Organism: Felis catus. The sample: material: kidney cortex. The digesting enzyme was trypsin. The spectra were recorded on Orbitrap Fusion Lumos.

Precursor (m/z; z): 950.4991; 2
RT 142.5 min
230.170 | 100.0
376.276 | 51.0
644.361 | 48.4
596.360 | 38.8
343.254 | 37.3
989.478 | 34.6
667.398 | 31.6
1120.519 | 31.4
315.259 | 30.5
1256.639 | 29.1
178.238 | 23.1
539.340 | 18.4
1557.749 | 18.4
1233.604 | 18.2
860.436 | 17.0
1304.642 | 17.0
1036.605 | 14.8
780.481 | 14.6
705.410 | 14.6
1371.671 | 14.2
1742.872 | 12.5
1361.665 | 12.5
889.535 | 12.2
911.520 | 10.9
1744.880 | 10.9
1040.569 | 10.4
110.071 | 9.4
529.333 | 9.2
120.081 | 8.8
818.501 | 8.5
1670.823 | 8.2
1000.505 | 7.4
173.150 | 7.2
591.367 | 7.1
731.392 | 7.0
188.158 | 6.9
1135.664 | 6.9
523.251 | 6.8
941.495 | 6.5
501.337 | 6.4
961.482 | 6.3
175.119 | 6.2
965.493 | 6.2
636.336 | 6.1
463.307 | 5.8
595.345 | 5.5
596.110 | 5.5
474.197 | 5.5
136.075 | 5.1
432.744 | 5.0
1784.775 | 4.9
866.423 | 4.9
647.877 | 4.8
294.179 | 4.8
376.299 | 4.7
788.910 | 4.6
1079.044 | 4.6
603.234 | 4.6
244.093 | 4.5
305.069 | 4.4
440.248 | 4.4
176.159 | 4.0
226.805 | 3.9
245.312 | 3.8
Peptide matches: {"(+229.16)-IWDSEEMLAGYK(+229.16)": 0.99}
Molecular formula: C81[13C]8H136N16[15N]2O25S | Calculated monoisotopic mass: 1898.9854 Da | Matched intensity: 70% | Protein match: Asparagine--tRNA ligase, cytoplasmic (NARS1, A0ABI7YM19) | Location: 517-528 | Species: Felis catus
Fragment annotation:
- imm(Y), 136.075
- tag ion, 230.170
- a1, 315.259
- b1, 343.254
- y1, 376.276
- a2, 501.337
- b2, 529.333
- y2, 539.340
- y3, 596.360
- b3, 644.361
- y4, 667.398
- b4, 731.392
- y5, 780.481
- b5, 860.436
- y6, 911.520
- p-H2O^2+, 941.495
- a6, 961.482
- b6, 989.478
- y7, 1040.569
- b7, 1120.519
- b8, 1233.604
- y9, 1256.639
- b9, 1304.642
- b10, 1361.665
- y10, 1371.671
- y11, 1557.749